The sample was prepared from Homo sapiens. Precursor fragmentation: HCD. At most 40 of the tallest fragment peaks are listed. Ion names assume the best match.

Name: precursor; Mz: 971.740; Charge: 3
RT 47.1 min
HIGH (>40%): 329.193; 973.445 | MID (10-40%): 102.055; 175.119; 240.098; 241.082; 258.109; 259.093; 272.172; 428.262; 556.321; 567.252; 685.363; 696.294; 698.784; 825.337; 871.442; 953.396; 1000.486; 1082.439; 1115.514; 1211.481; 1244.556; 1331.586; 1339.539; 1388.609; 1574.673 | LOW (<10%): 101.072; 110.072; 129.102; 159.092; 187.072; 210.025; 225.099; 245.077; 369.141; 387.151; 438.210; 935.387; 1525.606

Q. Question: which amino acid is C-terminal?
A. Arginine, written R.

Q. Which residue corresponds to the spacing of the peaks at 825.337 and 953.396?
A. A gap of 128.059 fits glutamine (Q), residue mass 128.059.

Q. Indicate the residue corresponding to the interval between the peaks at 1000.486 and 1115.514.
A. The step is 115.028; aspartate (D) has residue mass 115.027 and matches it.

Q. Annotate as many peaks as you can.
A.
ion	m/z
y1	175.119
y2	272.172
y3	329.193
y4	428.262
y5	556.321
y6	685.363
y7	871.442
y8	1000.486
y9	1115.514
y10	1244.556
y11	1331.586
y12	1388.609
y14	1574.673
b2	225.099
b4	438.210
b5	567.252
b6	696.294
b7	825.337
b8	953.396
b9	1082.439
b10	1211.481
b11	1339.539
b12(2+)	698.784
b13	1525.606
b8-18	935.387
internal GE	187.072
internal EQ-18	240.098
internal EE-18	241.082
internal ED	245.077
internal EQ	258.109
internal EE	259.093
internal EEQ-18	369.141
internal EEQ	387.151
immonium Q	101.072
immonium E	102.055
immonium H	110.072
immonium W	159.092

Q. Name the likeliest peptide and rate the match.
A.
1. HSVNEEEQEEQGEGSEDEWEQVGPR (confident, 99%)

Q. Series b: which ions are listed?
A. b2, b4, b5, b6, b7, b8, b9, b10, b11, b12 and b13.